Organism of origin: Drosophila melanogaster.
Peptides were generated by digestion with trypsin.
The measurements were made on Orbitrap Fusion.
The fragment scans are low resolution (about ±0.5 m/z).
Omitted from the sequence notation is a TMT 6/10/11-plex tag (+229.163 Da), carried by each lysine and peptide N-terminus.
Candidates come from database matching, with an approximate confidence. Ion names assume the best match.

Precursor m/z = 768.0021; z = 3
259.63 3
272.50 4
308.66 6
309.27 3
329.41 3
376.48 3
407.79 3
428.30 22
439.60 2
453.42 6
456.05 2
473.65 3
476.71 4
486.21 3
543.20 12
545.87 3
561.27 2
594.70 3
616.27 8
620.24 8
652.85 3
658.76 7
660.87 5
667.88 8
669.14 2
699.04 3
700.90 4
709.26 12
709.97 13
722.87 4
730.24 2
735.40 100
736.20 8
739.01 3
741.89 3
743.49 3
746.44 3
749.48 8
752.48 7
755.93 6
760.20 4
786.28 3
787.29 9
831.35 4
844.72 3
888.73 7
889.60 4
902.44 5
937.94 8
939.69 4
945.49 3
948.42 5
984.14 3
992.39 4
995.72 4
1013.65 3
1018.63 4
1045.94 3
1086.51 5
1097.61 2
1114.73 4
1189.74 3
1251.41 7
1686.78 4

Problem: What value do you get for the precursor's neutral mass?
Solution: The expression (m/z − 1.00728) × 3 evaluates to 2300.984 Da.

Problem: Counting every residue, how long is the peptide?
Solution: Peptide length = 18 residues.

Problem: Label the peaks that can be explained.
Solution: 428.30 y4, 543.20 y5, 902.44 y8, 1686.78 y15, 616.27 b3, 308.66 b3^2+, 786.28 b5, 700.90 b10^2+, 937.94 b14^2+, 1086.51 y10-H3PO4, 709.26 b11-H3PO4^2+, 749.48 b11-H2O^2+, 831.35 b13-H3PO4^2+, 888.73 b14-H3PO4^2+, 787.29 y7 or y14^2+, 735.40 precursor-H3PO4^3+

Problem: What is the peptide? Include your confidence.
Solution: DRDLGFGQS[Phospho]DDEDDVGPR
Estimated probability: 0.99

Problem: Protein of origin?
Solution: DNA replication licensing factor Mcm2 (Mcm2, P49735), residues 116 to 133.